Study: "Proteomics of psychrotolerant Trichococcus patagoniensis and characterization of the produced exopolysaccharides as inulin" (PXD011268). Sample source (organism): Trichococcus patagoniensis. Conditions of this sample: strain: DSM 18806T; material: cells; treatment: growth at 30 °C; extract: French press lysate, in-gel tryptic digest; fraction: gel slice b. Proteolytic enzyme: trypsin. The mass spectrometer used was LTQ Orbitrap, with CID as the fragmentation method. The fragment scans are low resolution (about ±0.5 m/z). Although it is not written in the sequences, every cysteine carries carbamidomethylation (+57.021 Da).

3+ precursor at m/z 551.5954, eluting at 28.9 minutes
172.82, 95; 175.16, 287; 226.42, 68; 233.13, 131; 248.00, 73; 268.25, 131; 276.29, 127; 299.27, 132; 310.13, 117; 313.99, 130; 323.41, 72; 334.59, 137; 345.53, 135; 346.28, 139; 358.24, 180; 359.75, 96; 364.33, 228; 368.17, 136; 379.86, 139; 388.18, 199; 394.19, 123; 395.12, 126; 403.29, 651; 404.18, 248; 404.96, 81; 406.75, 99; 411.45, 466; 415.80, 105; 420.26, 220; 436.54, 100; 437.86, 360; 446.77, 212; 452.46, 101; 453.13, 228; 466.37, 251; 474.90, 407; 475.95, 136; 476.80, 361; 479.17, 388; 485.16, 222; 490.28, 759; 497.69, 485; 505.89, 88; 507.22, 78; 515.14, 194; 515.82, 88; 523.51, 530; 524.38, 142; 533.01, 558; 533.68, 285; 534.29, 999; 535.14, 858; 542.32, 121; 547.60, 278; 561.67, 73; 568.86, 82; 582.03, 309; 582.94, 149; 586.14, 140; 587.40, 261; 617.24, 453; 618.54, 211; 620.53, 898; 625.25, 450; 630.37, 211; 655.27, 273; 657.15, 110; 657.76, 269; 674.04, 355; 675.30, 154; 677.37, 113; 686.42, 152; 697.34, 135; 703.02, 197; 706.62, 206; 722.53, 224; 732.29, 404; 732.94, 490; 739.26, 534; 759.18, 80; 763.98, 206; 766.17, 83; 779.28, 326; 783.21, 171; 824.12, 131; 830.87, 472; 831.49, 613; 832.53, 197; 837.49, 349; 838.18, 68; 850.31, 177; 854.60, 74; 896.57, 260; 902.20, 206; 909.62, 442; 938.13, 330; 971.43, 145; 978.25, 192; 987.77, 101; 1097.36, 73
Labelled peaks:
* 175.16 = y1 +R
* 403.29 = y3 +DL
* 490.28 = y4 +S
* 675.30 = y6 +NA
* 561.67 = y10^2
* 732.29 = b7
* 831.49 = b8 +V
* 368.17 = b4-17
* 404.18 = y3 M+1
* 832.53 = b8 M+1
Assignment: NAQAM(ox)AEVFNASDLR
Certainty: 90%
Lower-ranked matches: none in contention
Mods: oxidation on M5 | Chemical formula: C68H109N21O25S | Monoisotopic mass: 1651.7624 Da | Precursor error: +1.2 ppm | Intensity explained: 14% | Bonds covered: 7 of 14 | Taxon: Trichococcus patagoniensis | Order taken from the database: N1-M5, A6-E7, N10-A11, D13-L14